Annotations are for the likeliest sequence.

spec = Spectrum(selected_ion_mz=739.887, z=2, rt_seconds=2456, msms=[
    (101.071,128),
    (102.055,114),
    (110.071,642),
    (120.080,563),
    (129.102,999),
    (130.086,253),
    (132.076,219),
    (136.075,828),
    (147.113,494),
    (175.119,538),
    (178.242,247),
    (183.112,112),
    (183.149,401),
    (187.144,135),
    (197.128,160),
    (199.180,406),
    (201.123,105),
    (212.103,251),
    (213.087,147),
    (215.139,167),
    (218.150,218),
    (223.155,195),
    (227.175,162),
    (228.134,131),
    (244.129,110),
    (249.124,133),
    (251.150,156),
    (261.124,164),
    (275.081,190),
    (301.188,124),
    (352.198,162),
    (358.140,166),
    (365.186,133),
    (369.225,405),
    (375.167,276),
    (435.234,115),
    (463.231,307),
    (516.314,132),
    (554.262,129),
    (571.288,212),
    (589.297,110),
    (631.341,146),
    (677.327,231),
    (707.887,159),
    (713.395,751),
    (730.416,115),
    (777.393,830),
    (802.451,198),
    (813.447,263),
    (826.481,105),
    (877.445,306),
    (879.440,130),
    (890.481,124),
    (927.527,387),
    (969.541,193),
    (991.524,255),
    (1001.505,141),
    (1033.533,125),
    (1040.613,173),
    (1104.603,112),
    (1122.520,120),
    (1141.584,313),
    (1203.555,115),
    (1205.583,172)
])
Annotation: no ion series assigned
What it could be: unknown

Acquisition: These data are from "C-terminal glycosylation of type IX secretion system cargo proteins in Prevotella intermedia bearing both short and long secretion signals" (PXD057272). The material is from Prevotella intermedia ATCC 25611 = DSM 20706. Anaerobic culture 24 h; membrane, vesicle and culture fluid fractions; partial TFMS deglycosylation; SDS-PAGE into 12 gel segments, in-gel trypsin digestion; nanoLC-MS/MS on Orbitrap Fusion Lumos with FAIMS (-25/-45 V), HCD and targeted CID. Conditions of this sample: strain: ATCC 25611; medium: brain-heart infusion and tryptic soy broth with hemin, vitamin K and cysteine; time: 24 h growth. The digesting enzyme was trypsin. The instrument used was Orbitrap Fusion Lumos.